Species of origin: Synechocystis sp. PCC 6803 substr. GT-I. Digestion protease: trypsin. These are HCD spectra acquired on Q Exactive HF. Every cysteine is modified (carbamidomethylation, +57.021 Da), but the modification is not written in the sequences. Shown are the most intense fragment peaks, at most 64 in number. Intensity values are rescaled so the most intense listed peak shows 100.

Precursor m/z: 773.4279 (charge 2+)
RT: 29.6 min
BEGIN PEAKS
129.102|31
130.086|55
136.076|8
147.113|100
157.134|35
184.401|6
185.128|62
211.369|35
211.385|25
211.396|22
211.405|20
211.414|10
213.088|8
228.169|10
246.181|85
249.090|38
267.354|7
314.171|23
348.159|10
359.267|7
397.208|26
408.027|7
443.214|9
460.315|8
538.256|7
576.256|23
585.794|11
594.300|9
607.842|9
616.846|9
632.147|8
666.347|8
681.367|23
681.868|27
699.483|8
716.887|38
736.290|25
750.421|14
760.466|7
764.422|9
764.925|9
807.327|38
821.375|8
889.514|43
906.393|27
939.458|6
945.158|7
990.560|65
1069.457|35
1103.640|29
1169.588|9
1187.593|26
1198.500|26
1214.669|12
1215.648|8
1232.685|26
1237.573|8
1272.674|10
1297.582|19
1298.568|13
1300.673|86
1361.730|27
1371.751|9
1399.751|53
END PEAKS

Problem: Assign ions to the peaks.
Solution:
mz,ion
129.102,y1-H2O
130.086,y1-NH3
147.113,y1
157.134,a2
185.128,b2
228.169,y2-H2O
246.181,y2
314.171,b3
359.267,y3
443.214,b4
460.315,y4
585.794,b11-NH3^2
594.300,b11^2
607.842,y11-H2O^2
616.846,y11^2
681.367,y12^2
681.868,y12^2 iso1
716.887,y13^2
764.422,prec-H2O^2
764.925,prec-NH3^2
889.514,y8
990.560,y9
1103.640,y10
1169.588,b11-H2O
1187.593,b11
1214.669,y11-H2O
1215.648,y11-NH3
1232.685,y11
1272.674,a12
1300.673,b12
1361.730,y12
1371.751,a13
1399.751,b13

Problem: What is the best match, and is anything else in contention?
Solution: IAET(+27.99)LTGSRETIVK (prob. 90%)

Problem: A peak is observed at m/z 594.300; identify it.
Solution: m/z 594.300 is b11^2: the first 11 residues (IAETLTGSRET), charge 2+.

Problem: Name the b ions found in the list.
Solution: b2, b3, b4, b11, b12 and b13.